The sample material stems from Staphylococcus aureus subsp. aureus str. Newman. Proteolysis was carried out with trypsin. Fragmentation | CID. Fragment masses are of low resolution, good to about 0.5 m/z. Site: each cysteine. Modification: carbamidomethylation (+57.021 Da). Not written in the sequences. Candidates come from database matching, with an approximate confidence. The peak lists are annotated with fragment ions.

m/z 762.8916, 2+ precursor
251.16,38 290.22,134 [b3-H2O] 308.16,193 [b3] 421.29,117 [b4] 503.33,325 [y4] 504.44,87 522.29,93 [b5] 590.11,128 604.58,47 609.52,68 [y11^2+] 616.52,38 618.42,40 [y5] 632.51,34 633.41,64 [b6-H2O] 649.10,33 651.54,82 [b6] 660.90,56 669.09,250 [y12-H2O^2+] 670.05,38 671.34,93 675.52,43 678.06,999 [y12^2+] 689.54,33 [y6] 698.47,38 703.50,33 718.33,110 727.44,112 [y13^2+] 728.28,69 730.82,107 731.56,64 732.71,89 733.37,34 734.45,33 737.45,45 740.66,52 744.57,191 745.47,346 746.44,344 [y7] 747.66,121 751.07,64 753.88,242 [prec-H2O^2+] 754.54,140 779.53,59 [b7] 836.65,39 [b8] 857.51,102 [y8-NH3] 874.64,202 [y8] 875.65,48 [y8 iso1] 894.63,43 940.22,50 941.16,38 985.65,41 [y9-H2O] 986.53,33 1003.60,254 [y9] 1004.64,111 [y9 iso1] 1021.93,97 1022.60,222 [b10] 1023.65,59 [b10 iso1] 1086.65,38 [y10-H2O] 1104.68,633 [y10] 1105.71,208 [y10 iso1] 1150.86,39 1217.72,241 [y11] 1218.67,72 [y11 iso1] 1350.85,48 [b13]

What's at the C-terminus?
Arginine, i.e. R.

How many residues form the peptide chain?
A total of 14 residues.

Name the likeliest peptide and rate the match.
AVHLTEQGADKAER
Confidence: 99%

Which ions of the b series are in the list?
b3, b4, b5, b6, b7, b8, b10 and b13.

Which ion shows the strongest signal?
The identity of the m/z 678.06 peak is y12^2+: the last 12 residues (HLTEQGADKAER), charge 2+.

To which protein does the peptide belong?
Protein translocase subunit SecA 1 (secA1, A6QF62), residues 264 to 277.